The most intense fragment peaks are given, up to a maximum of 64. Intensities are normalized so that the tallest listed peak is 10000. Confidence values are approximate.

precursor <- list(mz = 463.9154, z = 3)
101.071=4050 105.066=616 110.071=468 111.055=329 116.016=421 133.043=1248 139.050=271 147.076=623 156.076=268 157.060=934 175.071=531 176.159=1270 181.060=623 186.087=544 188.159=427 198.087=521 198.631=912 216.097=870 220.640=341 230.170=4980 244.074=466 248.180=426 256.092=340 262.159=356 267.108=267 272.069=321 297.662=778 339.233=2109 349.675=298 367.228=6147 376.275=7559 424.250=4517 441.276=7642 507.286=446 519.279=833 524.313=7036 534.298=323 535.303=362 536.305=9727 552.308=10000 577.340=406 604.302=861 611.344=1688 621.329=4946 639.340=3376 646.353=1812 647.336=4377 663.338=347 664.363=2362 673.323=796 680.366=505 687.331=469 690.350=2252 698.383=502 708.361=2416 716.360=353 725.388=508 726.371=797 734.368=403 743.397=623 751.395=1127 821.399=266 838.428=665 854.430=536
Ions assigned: b3 at 552.308, y2 at 536.305, y1 at 376.275, a3 at 524.313, b1 at 367.228, intact tag at 230.170, b4-H2O at 621.329, b2 at 424.250, y3-NH3 at 647.336, imm(Q) at 101.071, b4 at 639.340, b5-H2O at 708.361, y3 at 664.363, a1 at 339.233, y3-H2O at 646.353, a4 at 611.344, imm(C(cam)) at 133.043, y4 at 751.395, int(SS-H2O) at 157.060, int(QS) at 216.097, y2-NH3 at 519.279, b5 at 726.371, y5 at 838.428, int(SS-CO) at 147.076, int(GQ) at 186.087, b6 at 854.430, int(SS) at 175.071, int(QS-H2O) at 198.087, imm(H) at 110.071, y4-NH3 at 734.368, b3-H2O at 534.298, y5-NH3 at 821.399
Hits: {"[+229.1629]-HGQSSQC[+57.0215]K[+229.1629]": "confident, 99%"}
Elemental formula: C51[13C]8H98N16[15N]2O18S
Precursor error: +0.5 ppm
Intensity explained: 78%
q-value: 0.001
Protein: WSC domain-containing protein (NEMVEDRAFT_v1g241615, A7RYS0)
Protein positions: 102-109

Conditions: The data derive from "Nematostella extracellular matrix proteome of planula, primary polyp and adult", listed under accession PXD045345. The analysed material came from Nematostella vectensis. Protease for the digest: trypsin. Instrument = Q Exactive.